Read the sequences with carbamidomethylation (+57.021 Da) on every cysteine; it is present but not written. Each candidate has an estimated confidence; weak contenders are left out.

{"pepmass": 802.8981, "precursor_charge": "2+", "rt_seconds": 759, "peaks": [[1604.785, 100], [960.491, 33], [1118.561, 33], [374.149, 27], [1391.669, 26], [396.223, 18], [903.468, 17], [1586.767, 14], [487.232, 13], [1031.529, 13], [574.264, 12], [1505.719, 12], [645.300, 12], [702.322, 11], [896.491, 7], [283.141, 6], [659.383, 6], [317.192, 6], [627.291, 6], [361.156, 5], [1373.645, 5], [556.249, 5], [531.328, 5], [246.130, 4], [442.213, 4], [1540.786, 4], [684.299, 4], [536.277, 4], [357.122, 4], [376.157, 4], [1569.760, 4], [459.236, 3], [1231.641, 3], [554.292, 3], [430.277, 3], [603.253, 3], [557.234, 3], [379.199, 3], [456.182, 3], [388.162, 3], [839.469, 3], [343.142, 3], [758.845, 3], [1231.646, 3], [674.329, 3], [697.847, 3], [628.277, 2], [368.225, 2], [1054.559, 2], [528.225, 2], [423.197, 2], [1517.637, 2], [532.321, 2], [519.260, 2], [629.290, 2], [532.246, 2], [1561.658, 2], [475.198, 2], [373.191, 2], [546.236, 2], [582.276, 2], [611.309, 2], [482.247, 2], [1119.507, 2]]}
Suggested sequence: VNCISAGPM[Oxidation]QTLAAR
Certainty: 99%
Modified residues: oxidation on M9
Precursor error: +0.4 ppm
Intensity explained: 75%
Source protein: Enoyl-[acyl-carrier-protein] reductase [NADH] (Amuc_1642, B2UM18)
Protein positions: 188-202
Species: Akkermansia muciniphila
Precursor neutral mass: 1603.782 Da
Order taken from the database: P8-M9, A13-R15
Peak identities: y_3 317.19, CIS-H2O internal 343.14, b_3-NH3 357.12, CIS internal 361.16, b_3 374.15, NCI internal 388.16, y_4 430.28, a_4 459.24, NCIS internal 475.20, b_4 487.23, y_5 531.33, b_5-H2O 556.25, b_5-NH3 557.23, b_5 574.26, b_6-H2O 627.29, b_6-NH3 628.28, b_6 645.30, y_6 659.38, a_7 674.33, b_7 702.32, y_8-CH4SO 839.47, y_9-CH4SO 896.49, y_8 903.47, y_9 960.49, y_10 1031.53, y_11-CH4SO 1054.56, y_11 1118.56, y_12 1231.65, y_13 1391.67, y_14 1505.72, parent 1604.79

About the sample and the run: Sample organism: Akkermansia muciniphila ATCC BAA-835. The sample: strain: ATCC BAA-835; treatment: monoculture; medium: BHI base medium; material: cell pellet; time: 24 h. Proteins were subjected to digestion with trypsin. Recorded on timsTOF Pro.